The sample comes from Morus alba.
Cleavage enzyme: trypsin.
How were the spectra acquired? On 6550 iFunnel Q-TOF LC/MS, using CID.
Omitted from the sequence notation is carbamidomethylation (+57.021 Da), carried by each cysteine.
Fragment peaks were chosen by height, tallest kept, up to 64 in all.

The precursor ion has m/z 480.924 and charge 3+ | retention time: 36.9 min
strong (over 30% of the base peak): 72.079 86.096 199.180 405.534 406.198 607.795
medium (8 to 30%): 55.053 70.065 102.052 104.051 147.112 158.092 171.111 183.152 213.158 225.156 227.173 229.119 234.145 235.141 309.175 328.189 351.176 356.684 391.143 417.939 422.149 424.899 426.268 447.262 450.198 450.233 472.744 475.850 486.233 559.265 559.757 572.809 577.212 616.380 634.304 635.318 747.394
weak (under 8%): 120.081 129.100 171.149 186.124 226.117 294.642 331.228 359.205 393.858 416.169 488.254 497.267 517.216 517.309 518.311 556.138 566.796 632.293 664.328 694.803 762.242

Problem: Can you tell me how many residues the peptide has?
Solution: Its length is 13 residues.

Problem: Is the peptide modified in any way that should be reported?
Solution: Yes. Mods: oxidation on M7.

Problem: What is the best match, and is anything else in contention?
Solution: LLPTGNM(ox)VLHDSK (almost certain)

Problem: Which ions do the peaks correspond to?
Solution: 70.065 imm. P, 72.079 imm. V, 86.096 imm. L/I, 104.051 imm. M, 129.100 y1-H2O, 147.112 y1, 199.180 a2, 213.158 internal VL, 227.173 b2, 234.145 y2, 486.233 y4, 559.265 y10++, 607.795 y11++, 664.328 y12++

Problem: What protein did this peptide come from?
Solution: Epidermis-specific secreted glycoprotein EP1 (L484_018656, W9SNF9, Morus notabilis), residues 144 to 156.